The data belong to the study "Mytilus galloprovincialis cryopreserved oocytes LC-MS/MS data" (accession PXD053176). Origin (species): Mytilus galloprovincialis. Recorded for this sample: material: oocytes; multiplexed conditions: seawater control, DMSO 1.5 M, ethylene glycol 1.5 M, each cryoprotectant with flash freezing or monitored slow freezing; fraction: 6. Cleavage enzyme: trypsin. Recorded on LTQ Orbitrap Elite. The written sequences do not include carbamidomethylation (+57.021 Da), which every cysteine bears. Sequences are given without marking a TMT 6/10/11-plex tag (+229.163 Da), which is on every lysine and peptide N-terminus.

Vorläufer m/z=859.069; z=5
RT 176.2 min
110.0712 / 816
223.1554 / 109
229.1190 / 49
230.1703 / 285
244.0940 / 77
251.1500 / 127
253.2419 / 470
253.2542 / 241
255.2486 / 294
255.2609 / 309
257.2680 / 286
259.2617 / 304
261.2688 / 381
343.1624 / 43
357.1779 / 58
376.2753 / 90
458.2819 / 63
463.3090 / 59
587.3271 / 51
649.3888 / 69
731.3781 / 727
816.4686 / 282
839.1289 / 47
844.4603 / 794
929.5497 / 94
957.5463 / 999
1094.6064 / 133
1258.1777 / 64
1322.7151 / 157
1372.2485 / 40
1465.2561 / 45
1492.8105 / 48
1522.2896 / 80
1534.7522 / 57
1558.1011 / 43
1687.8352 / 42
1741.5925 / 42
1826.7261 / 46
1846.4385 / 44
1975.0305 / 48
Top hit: LDESGILHLDQVEVVFEKEEAKEESTWSK
Confidence in the match: 90%
Other candidates: none in contention
Calculated mass: 4290.3083 Da | Matched intensity: 64% | Backbone bonds with an ion: 11 of 28 | Protein match: Hypoxia up-regulated protein 1 (MGAL_10B092176A, A0A8B6D4X4) | Position in protein: 537-565 | Residues whose order the peaks leave open: S4-G5, L9-D10, Q11-T26
Peak labels:
376.2753: y1
463.3090: y2
649.3888: y3
1975.0305: y28++
458.2819: b2
587.3271: b3
731.3781: b5
844.4603: b6
957.5463: b7
1094.6064: b8
1322.7151: b10
223.1554: y2-H2O++
816.4686: a6
929.5497: a7
229.1190: internal LD
244.0940: internal DQ
251.1500: internal LH
343.1624: internal DQV
357.1779: internal LDQ
110.0712: Imm-H
230.1703: tag ion